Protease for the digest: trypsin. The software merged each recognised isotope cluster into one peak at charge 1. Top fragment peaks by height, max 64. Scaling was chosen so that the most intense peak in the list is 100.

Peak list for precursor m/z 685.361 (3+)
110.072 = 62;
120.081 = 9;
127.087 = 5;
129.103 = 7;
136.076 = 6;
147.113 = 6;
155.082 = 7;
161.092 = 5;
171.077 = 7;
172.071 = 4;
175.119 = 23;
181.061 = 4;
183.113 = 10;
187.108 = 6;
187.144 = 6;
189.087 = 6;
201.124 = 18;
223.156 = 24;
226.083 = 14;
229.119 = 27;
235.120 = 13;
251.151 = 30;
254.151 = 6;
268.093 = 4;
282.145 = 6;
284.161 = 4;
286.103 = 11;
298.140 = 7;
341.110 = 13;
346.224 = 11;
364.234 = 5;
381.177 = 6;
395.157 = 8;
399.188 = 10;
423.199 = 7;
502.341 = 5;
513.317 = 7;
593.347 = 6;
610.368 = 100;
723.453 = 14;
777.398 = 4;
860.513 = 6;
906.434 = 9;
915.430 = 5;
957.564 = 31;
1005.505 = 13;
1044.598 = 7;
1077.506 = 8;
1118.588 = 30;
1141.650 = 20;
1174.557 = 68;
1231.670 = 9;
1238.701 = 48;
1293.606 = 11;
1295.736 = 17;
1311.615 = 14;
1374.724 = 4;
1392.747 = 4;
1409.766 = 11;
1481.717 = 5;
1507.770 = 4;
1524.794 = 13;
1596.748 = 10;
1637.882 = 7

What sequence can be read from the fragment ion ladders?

The neutral mass calculated from the precursor m/z 685.361 and charge 3+ is 2053.061 Da.

Stepping through the y ions from the C-terminus, beginning from water plus a proton (19.018):
y1 175.119: +156.101 = R
y 513.317: +338.198 = an unresolved gap
y 610.368: +97.051 = P
y 723.453: +113.085 = L/I
y 860.513: +137.060 = H
y 957.564: +97.051 = P
y 1044.598: +87.034 = S
y 1141.650: +97.052 = P
y 1238.701: +97.051 = P
y 1295.736: +57.035 = G
y 1409.766: +114.030 = N
y 1524.794: +115.028 = D
y 1637.882: +113.088 = L/I
What remains between the final y ion and the whole peptide (MH+)? 416.19 = an unresolved gap

What the steps support is [416.19]LDNGPPSPHLP[338.198]R; they leave the rest open. Mass does not tell L from I, so L stands for either.

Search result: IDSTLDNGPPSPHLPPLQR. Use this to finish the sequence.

416.19 = IDST (calculated 416.191)
338.198 = PLQ (calculated 338.195)
Whole peptide: calculated 2053.059 Da, measured 2053.061.

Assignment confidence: 0.99
Marked peaks: 110.072 is imm. H; 127.087 is internal-GP-CO; 155.082 is internal-GP; 161.092 is internal-ST-CO; 171.077 is internal-ST-H2O; 172.071 is internal-NG; 175.119 is y1; 189.087 is internal-ST; 201.124 is a2; 223.156 is internal-HL-CO; 229.119 is b2; 235.120 is internal-PH; 251.151 is internal-HL; 282.145 is internal-PPS; 298.140 is b3-H2O; 399.188 is b4-H2O; 513.317 is y4; 593.347 is y5-NH3; 610.368 is y5; 723.453 is y6; 860.513 is y7; 957.564 is y8; 1044.598 is y9; 1141.650 is y10; 1238.701 is y11; 1295.736 is y12; 1392.747 is y13-NH3; 1409.766 is y13; 1507.770 is y14-NH3; 1524.794 is y14; 1637.882 is y15